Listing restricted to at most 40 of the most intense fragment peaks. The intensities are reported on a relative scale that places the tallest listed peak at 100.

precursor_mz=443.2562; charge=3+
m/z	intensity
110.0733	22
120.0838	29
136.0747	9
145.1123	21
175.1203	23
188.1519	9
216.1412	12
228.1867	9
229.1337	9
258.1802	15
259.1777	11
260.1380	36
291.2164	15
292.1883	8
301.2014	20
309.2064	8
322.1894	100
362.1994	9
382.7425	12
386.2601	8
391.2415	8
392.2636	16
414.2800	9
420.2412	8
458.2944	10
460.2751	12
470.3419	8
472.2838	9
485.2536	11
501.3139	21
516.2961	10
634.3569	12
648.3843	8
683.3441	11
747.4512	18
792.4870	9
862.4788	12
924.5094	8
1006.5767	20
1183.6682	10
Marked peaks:
* 175.12 = y1
* 322.19 = y2
* 683.34 = y5
* 260.14 = b1
* 792.49 = b4
* 1006.58 = b6
Interpretation: [+144.1021]-DIK[+144.1021]FVDFR
ID confidence: 0.99
Modifications: an iTRAQ 4-plex tag on the N-terminus and an iTRAQ 4-plex tag on K3; Theoretical neutral mass: 1326.7540 Da; Mass error: -5.4 ppm; Matched intensity: 32%; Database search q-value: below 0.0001; Protein: Glutamine synthetase (glnA, B7J4K9); Residues: 16-23; Organism: Acidithiobacillus ferrooxidans; Order not shown by the fragments: I2-K3, V5-D6

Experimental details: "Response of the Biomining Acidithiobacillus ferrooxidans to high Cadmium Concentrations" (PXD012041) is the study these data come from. Sample source (organism): Acidithiobacillus ferrooxidans ATCC 53993. The sample: strain: ATCC 53993; material: cells; itraq mix: control (114), adapted to 100 mM CdSO4 (115), 60 min shock in 75 mM CdSO4 (116). Digestion protease: trypsin. The measurements were made on TripleTOF 5600.